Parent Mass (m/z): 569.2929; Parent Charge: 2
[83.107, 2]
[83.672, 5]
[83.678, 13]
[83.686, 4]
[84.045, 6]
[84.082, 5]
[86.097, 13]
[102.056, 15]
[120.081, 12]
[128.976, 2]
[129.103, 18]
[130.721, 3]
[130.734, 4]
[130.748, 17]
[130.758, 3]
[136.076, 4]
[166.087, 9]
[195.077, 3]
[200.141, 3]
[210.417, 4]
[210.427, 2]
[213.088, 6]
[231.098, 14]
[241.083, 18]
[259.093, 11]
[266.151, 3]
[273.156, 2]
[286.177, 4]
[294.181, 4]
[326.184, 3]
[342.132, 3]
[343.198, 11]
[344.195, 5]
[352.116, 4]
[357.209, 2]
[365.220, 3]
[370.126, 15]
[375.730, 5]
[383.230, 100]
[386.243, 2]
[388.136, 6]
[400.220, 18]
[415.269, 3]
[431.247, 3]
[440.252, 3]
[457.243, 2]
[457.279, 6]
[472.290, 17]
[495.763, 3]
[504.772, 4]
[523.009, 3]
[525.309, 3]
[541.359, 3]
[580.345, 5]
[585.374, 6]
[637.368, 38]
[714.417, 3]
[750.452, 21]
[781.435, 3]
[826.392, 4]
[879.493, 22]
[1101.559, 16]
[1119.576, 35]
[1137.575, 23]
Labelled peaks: imm(E-H2O) 84.05, imm(K-NH3) 84.08, imm(L/I) 86.10, a1 102.06, imm(F) 120.08, y1 166.09, a2 231.10, b2-H2O 241.08, b2 259.09, internal-GSK 273.16, y2 294.18, internal-GSKA 344.20, y3 365.22, b3-H2O 370.13, y7^2 375.73, internal-LGSK 386.24, b3 388.14, internal-SKAK 415.27, y8-H2O^2 431.25, y8^2 440.25, y9-H2O^2 495.76, y9^2 504.77, y5 580.35, y6 637.37, y7 750.45, b8-H2O 826.39, y8 879.49, parent 1137.58
First choice: EEELGSKAKF (prob. 99%)
Molecular formula: C50H80N12O18
Error: -0.1 ppm
Share of listed intensity explained: 45%
Bond coverage: 8 of 9
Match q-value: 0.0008
Protein match: Alpha-enolase (ENO1, P06733)
Position in protein: 414-423
Residues whose order the peaks leave open: S6-K7

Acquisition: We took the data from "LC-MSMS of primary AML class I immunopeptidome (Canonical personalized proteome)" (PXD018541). Organism of origin: Homo sapiens. The analysis was done without digesting the sample with a protease. Data acquired on Q Exactive HF.